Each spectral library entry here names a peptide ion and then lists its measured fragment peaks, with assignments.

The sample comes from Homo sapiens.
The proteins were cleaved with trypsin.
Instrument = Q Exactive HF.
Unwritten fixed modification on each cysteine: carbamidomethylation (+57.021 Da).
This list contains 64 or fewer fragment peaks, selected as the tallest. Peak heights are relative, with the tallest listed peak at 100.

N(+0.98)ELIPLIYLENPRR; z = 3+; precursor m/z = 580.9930
  [120.081,8]
  [129.102,4]
  [130.065,9]
  [132.081,4]
  [136.076,10] (immonium Y)
  [147.113,3]
  [159.092,15]
  [170.060,9]
  [173.128,3]
  [175.119,16] (y1)
  [181.060,8]
  [183.149,13] (int(IP-CO))
  [199.071,4]
  [199.180,5] (int(LI-CO))
  [201.124,4]
  [211.144,17] (int(IP))
  [217.082,28] (a2)
  [227.176,1] (int(LI))
  [234.128,10]
  [244.112,3]
  [245.077,75] (b2)
  [249.160,4] (int(IY-CO))
  [260.197,1]
  [261.139,4]
  [277.155,1] (int(IY))
  [289.133,20]
  [302.449,1]
  [305.162,2]
  [306.160,28]
  [317.127,6]
  [324.228,9] (int(LIP))
  [330.163,5] (a3)
  [334.154,16]
  [340.149,3] (b3-H2O)
  [357.175,1] (int(LEN))
  [358.160,35] (b3)
  [393.225,1]
  [428.276,2] (y3)
  [452.197,4]
  [480.259,7]
  [487.292,3] (int(PLIY))
  [497.219,6]
  [530.798,7] (y8^2)
  [542.316,7] (y4)
  [551.294,25]
  [587.341,3] (y9^2)
  [600.378,2] (int(PLIYL))
  [627.352,4] (y10-NH3^2)
  [635.866,100] (y10^2)
  [654.333,3] (y5-NH3)
  [664.377,28]
  [671.355,3] (y5)
  [692.408,18] (y11^2)
  [748.950,14] (y12^2)
  [767.411,3] (y6-NH3)
  [784.439,1] (y6)
  [827.440,63]
  [930.481,7] (y7-NH3)
  [947.503,5] (y7)
  [974.510,19]
  [1043.563,4] (y8-NH3)
  [1061.597,2]
  [1096.611,4]
  [1114.626,3]
Estimated confidence: 0.98